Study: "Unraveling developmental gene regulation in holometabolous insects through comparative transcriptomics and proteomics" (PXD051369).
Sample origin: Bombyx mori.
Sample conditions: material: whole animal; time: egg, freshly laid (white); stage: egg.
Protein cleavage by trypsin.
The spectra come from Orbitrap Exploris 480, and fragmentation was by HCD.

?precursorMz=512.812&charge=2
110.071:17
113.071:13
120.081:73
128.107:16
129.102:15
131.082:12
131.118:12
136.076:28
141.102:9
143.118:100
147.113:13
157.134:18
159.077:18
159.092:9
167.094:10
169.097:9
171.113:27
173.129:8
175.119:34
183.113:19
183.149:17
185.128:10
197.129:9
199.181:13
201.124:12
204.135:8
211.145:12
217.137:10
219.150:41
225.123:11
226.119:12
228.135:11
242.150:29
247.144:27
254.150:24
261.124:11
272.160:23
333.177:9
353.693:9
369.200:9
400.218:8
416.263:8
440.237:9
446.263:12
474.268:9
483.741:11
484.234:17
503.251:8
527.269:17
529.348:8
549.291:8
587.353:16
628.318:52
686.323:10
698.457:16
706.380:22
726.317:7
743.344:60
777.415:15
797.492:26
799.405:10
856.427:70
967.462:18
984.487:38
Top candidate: INPLLLGER
Estimated confidence: fairly high
Competing matches: nothing close
Molecular formula: C46H81N13O13
Matched intensity: 8%
Bonds covered: 4 of 8
Protein: Sedoheptulokinase (101739194, A0A8R2AKZ8)
Taxon: Bombyx mori
Neutral mass: 1023.609 Da
Order not fixed by the main ion series: I1-N2, P3-L4, L6-E8
Labelled peaks:
- y1, 175.119
- y7, 797.492
- y5, 587.353
- b2, 228.135
- y4, 474.268
Likely co-fragmented peptide: VFAPYLEGK (2+, m/z 512.28): y1 147.113, y2 204.135, b2 247.144, y3 333.177, y4 446.263, y6 706.380, y7 777.415